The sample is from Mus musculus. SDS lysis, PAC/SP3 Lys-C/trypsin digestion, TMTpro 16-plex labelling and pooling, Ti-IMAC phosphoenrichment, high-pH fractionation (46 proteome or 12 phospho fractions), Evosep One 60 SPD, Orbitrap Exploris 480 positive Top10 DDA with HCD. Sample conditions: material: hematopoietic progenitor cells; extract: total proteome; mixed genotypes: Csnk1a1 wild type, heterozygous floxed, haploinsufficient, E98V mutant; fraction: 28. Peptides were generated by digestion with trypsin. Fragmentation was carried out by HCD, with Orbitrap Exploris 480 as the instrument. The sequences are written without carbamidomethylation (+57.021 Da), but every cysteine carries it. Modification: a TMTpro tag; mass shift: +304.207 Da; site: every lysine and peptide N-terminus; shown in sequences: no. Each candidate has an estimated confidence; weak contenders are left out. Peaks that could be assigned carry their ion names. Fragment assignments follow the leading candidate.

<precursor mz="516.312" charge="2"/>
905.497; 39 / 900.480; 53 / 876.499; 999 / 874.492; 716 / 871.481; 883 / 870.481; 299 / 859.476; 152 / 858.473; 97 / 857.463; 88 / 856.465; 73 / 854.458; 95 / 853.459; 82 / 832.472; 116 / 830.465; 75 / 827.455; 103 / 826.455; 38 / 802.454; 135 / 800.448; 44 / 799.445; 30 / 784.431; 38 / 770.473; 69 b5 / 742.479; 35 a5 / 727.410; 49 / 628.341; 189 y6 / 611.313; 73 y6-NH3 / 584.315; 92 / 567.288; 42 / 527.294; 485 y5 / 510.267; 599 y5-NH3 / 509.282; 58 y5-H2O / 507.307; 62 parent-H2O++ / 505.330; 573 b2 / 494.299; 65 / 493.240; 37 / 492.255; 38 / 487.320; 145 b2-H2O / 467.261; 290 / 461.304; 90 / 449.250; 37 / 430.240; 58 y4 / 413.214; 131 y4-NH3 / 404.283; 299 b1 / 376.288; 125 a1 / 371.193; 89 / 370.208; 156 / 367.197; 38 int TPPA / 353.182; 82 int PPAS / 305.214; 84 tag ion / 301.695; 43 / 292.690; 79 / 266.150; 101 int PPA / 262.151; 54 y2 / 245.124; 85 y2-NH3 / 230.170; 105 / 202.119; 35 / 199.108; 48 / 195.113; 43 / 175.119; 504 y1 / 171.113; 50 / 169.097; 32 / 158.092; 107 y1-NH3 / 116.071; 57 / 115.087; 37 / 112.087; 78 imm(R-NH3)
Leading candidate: VTPPASR, probability 98%
Mods: only the fixed ones | Chemical formula: C39[13C]7H79N11[15N]2O13 | Matched intensity: 42% | Bonds covered: 5 of 6 | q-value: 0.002 | Neutral mass: 1030.609 Da | Residues the ladder does not order: P4-A5